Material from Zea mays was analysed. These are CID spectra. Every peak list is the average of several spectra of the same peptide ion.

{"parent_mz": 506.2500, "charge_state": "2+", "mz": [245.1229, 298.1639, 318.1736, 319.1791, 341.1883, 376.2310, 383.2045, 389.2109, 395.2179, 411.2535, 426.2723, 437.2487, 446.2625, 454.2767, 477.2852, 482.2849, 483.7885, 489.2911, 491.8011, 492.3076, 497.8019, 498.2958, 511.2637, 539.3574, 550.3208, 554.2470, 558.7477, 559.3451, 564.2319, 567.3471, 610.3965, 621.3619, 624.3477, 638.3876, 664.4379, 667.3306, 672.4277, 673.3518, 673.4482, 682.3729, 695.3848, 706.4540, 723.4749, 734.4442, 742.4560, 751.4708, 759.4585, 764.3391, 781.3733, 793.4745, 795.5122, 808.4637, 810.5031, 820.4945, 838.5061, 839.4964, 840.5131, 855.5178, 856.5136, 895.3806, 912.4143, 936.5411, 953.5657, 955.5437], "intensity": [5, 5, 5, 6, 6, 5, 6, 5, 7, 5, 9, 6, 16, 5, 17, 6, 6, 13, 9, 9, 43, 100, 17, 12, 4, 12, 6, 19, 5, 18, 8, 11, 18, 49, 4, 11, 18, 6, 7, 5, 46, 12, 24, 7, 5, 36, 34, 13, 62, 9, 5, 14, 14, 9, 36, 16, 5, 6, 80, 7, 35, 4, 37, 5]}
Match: VMNLSEYR (very likely)
Calculated mass: 1010.4855 Da; Matched intensity: 13%; Order not fixed by the main ion series: S5-R8
Annotated peaks: 554.25 y4+, 667.33 y5+ +L, 781.37 y6+ +N, 912.41 y7+ +M, 764.34 y6-NH3+, 895.38 y7-NH3+